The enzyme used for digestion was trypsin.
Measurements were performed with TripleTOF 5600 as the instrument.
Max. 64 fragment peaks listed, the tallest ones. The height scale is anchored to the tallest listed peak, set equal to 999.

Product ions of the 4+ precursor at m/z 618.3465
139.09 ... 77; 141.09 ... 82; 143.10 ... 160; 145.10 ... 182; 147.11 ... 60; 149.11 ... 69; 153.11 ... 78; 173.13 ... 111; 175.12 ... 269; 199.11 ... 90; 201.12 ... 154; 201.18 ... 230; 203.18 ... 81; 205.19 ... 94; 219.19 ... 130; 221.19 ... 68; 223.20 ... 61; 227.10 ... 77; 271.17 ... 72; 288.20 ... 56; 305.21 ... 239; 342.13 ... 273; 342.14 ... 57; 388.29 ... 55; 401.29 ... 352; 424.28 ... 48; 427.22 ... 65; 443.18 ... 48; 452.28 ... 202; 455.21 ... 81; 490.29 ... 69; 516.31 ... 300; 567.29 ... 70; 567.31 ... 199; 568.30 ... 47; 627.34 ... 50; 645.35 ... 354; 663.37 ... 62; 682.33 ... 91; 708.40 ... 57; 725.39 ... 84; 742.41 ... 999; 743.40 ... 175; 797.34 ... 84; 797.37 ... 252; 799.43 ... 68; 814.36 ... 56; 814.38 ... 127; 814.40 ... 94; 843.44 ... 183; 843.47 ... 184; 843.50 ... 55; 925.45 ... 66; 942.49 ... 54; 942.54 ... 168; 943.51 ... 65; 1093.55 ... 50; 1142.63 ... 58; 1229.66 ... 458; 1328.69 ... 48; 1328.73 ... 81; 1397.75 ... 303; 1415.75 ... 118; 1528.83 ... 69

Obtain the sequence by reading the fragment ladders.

The precursor ion at m/z 618.3465 carries charge 4+, so its neutral mass is 2469.357 Da.

In the y series, reading runs from the C-terminus and begins at water plus a proton (19.018):
y1 175.12: +156.10 = R
y2 288.20: +113.08 = L/I
y3 401.29: +113.09 = L/I
y4 516.31: +115.02 = D
y5 645.35: +129.04 = E
y6 742.41: +97.06 = P
y7 843.47: +101.06 = T
y8 942.54: +99.07 = V
Subtracting the last y ion from MH+: 1527.82 = a gap of unknown composition

b ions read from the N-terminal end; the starting point is a proton (1.007):
b1 452.28: +451.27 = F with the terminal +304.21
b2 567.31: +115.03 = D
b3 682.33: +115.02 = D
b4 797.37: +115.04 = D
b5 1229.66: +432.29 = K(+304.21)
b6 1328.73: +99.07 = V
b7 1415.75: +87.02 = S
b8 1528.83: +113.08 = L/I

(+304.21)-FDDDK(+304.21)VSIVTPEDILR matches; calculated mass 2469.358 Da. The mass differences alone cannot distinguish L from I.

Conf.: 0.99
What each peak is:
173.13: int(SI-CO)
175.12: y1
199.11: int(TP)
201.12: int(SI)
227.10: int(PE)
271.17: y2-NH3
288.20: y2
342.13: int(PED)
401.29: y3
424.28: a1
443.18: int(TPED)
452.28: b1
455.21: int(PEDI)
516.31: y4
567.31: b2
627.34: y5-H2O
645.35: y5
682.33: b3
725.39: y6-NH3
742.41: y6
797.37: b4
843.47: y7
942.54: y8
943.51: y14-H2O(2+)
1142.63: y10
1229.66: b5
1328.73: b6
1397.75: b7-H2O
1415.75: b7
1528.83: b8